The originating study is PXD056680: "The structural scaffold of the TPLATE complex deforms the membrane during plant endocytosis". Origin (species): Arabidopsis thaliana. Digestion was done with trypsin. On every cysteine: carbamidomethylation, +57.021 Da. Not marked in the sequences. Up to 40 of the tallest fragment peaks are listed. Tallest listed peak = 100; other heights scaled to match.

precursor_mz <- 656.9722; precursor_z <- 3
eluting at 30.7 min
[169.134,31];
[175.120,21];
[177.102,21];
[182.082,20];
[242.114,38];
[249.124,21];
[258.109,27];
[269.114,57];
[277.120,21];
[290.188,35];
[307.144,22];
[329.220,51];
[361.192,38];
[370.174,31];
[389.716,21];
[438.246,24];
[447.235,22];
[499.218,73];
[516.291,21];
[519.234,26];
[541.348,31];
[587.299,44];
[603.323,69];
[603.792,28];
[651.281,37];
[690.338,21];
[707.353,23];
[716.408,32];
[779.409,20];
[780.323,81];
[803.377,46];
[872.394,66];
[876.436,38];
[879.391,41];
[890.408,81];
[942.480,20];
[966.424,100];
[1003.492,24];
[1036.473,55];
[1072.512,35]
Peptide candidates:
1. RAEMVSESISVEDQTCK (0.99)
Formula: C78H133N23O32S2
Intensity explained: 38%
Bond coverage: 8 of 16
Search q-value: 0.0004
Measured neutral mass: 1967.895 Da
Residues whose order the peaks leave open: R1-V5, S6-E7, D13-T15, C16-K17
Explained peaks: 307.144 [y2]; 587.299 [b5]; 651.281 [y5]; 780.323 [y6]; 803.377 [b7]; 872.394 [b8-H2O]; 879.391 [y7]; 890.408 [b8]; 966.424 [y8]; 1003.492 [b9]; 1072.512 [b10-H2O]